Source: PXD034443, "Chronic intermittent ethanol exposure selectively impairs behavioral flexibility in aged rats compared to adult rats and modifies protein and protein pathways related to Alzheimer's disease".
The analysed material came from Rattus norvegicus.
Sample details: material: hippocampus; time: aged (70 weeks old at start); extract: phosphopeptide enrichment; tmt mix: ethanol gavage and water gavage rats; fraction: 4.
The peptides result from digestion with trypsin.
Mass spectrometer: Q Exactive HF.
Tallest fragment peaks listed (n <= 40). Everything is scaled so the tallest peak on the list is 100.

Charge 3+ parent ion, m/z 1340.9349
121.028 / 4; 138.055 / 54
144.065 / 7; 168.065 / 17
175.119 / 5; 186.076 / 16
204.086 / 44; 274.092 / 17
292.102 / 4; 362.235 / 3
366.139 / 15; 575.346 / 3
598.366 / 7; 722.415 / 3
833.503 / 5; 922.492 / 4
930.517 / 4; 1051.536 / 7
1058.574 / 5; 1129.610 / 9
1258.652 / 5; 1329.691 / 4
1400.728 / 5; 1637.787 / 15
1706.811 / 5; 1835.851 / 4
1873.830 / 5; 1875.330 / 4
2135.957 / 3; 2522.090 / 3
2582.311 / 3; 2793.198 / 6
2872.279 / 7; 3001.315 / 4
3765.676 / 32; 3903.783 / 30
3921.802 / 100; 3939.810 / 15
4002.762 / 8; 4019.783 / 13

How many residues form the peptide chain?
Peptide length = 34 residues.

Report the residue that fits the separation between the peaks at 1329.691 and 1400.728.
Gap 71.037: alanine (A), residue mass 71.037.

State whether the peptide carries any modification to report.
Yes, the peptide is modified: a TMTpro tag on the N-terminus and phosphorylation on S13.

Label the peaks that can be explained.
- y1, 175.119
- y5, 598.366
- y8, 930.517
- y10, 1058.574
- y11, 1129.610
- y12, 1258.652
- y13, 1329.691
- y14, 1400.728
- b1, 362.235
- b3, 575.346
- b4, 722.415
- b6, 922.492
- b7, 1051.536
- b12, 1637.787
- y27-H3PO4, 2872.279
- y28-H3PO4, 3001.315
- b13-H3PO4, 1706.811
- b14-H3PO4, 1835.851
- b17-H3PO4, 2135.957

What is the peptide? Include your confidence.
{"(+304.21)-GVNFAEEPMRSDS(+79.97)ENGEEEEAAEAGAFNAPVINR": 0.95}